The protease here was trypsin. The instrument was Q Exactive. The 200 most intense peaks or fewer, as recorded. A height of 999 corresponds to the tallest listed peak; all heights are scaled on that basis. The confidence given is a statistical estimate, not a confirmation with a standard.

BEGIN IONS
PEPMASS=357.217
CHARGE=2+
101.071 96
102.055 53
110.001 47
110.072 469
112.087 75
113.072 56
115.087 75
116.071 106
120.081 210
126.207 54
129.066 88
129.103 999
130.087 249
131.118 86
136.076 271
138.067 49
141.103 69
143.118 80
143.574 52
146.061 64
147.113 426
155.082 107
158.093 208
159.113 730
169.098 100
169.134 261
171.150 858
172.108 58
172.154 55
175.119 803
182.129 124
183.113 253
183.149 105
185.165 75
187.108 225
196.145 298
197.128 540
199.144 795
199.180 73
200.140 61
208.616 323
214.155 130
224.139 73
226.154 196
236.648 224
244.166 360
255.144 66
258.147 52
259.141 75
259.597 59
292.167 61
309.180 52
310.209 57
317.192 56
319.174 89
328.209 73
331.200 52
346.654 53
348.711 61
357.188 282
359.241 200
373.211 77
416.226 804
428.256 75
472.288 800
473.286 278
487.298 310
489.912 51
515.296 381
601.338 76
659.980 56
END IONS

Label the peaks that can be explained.
171.150 a2, 416.226 y4, 175.119 y1, 199.144 b2, 515.296 y5, 208.616 y4++, 158.093 y1-NH3, 319.174 y3, 112.087 immonium R-NH3, 172.154 a2 13C, 258.147 y5++

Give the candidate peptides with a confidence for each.
VVVPGSR (confidence 90%)

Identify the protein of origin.
Uncharacterized protein (NCU05255, Q7S888), residues 92 to 98; the same sequence is also encoded elsewhere (other genes: 1).

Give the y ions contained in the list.
y1, y3, y4 and y5.

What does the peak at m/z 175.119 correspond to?
m/z 175.119 = y1; the last residue (R), charge 1+.